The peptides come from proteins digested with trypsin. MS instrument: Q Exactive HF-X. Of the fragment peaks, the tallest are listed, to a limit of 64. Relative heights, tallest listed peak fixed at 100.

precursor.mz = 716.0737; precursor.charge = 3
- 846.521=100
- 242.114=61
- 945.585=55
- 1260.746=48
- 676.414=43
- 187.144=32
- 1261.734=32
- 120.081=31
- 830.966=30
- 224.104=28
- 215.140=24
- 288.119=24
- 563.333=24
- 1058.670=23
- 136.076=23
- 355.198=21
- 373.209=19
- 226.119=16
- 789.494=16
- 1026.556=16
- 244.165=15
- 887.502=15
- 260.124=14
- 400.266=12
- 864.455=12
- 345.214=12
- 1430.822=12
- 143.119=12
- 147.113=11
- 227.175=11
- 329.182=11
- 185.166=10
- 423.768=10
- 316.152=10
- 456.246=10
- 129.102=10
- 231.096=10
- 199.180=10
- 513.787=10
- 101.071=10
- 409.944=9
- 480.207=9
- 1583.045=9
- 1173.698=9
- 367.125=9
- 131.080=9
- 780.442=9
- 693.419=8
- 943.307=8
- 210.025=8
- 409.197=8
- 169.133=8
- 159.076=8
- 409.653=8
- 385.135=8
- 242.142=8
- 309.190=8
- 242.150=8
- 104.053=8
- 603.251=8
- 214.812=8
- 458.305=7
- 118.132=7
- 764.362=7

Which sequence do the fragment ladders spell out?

The precursor sits at m/z 716.0737 with charge 3+, so the neutral mass is 2145.199 Da.

y series, reading in from the C-terminus, initial value water plus a proton (19.018):
y1 147.113: +128.095 = K
y2 244.165: +97.052 = P
y3 400.266: +156.101 = R
y4 563.333: +163.067 = Y
y5 676.414: +113.081 = L/I
y6 789.494: +113.080 = L/I
y7 846.521: +57.027 = G
y8 945.585: +99.064 = V
y9 1058.670: +113.085 = L/I
y10 1173.698: +115.028 = D
y11 1260.746: +87.048 = S
From: last y ion; to: whole peptide (MH+); difference: 885.46 = an open gap

b ions, from the N-terminus, starting at a proton (1.007):
b2 159.076: +158.069 = a gap (could be A + S, or G + T, in either order)
b3 260.124: +101.048 = T
b4 373.209: +113.085 = L/I

Across the two ladders, b 373.209 to the complement of y 1260.746: 513.26 = an open gap

So far the sequence reads {158.069}TL{513.26}SDLVGLLYRPK, with masses in place of the unread parts. I and L are not distinguished.

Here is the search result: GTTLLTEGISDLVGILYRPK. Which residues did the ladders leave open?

158.069 Da is GT, whose residues add up to 158.069.
513.26 Da is LTEGI, whose residues add up to 513.280.
Whole peptide: calculated 2145.205 Da, measured 2145.199.

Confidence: 0.99
Assignments:
mz,ion
129.10,y_1-18
131.08,a_2
136.08,imm Y
147.11,y_1
159.08,b_2
187.14,internal-TL-28
199.18,internal-LL-28
215.14,internal-TL
227.18,internal-LL
231.10,internal-TE
242.11,b_3-18
244.17,y_2
260.12,b_3
288.12,internal-TEG
316.15,internal-ISD
345.21,a_4
355.20,b_4-18
373.21,b_4
400.27,y_3
423.77,y_7^2
563.33,y_4
676.41,y_5
780.44,y_14^2
789.49,y_6
830.97,y_15^2
846.52,y_7
887.50,y_16^2
945.59,y_8
1058.67,y_9
1173.70,y_10
1260.75,y_11
1430.82,y_13